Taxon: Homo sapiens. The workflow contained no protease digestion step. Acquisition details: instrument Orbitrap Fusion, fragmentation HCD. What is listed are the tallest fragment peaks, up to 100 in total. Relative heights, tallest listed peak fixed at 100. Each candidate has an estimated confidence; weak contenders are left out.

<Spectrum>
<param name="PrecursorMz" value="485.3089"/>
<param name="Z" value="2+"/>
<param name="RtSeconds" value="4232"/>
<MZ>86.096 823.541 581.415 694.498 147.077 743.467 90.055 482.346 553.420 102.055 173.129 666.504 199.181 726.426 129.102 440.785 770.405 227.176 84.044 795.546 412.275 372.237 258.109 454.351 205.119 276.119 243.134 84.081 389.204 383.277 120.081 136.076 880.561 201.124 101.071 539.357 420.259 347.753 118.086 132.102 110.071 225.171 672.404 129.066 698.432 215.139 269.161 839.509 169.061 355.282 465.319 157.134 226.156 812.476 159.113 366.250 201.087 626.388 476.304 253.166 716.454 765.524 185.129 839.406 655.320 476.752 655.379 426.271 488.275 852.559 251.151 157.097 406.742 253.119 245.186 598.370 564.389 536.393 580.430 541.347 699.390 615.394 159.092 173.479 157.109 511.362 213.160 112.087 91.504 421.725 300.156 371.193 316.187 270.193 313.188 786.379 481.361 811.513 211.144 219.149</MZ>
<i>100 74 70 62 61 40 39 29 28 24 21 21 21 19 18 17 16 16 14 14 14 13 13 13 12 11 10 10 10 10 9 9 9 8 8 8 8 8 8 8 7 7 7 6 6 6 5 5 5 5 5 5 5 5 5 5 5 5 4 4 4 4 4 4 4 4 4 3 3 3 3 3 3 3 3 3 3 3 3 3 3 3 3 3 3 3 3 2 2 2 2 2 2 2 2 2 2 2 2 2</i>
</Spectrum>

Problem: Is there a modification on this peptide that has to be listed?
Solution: Negative.

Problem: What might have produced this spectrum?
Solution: RLIVVLEGA
Confidence: very strong, 99%

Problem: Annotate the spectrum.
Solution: 84.044 is immonium E-H2O; 86.096 is immonium L/I; 90.055 is y1+; 102.055 is immonium E; 112.087 is immonium R-NH3; 129.066 is y2-H2O+; 147.077 is y2+; 199.181 is LI-CO internal; 213.160 is IV internal; 215.139 is LE-CO internal; 227.176 is LI internal; 243.134 is LE internal; 253.166 is b2-NH3+; 258.109 is y3-H2O+; 270.193 is b2+; 276.119 is y3+; 300.156 is LEG internal; 347.753 is b6++; 355.282 is a3+; 366.250 is b3-NH3+; 371.193 is y4-H2O+; 383.277 is b3+; 389.204 is y4+; 412.275 is b7++; 440.785 is b8++; 454.351 is a4+; 465.319 is b4-NH3+; 476.304 is parent-H2O++; 482.346 is b4+; 488.275 is y5+; 553.420 is a5+; 564.389 is b5-NH3+; 581.415 is b5+; 666.504 is a6+; 694.498 is b6+; 795.546 is a7+; 823.541 is b7+; 880.561 is b8+

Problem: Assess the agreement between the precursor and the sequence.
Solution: The calculated m/z comes out at 485.3082, for an error of +1.4 ppm.

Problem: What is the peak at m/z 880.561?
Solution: You are looking at b8+ at m/z 880.561, which corresponds to the first 8 residues (RLIVVLEG), charge 1+.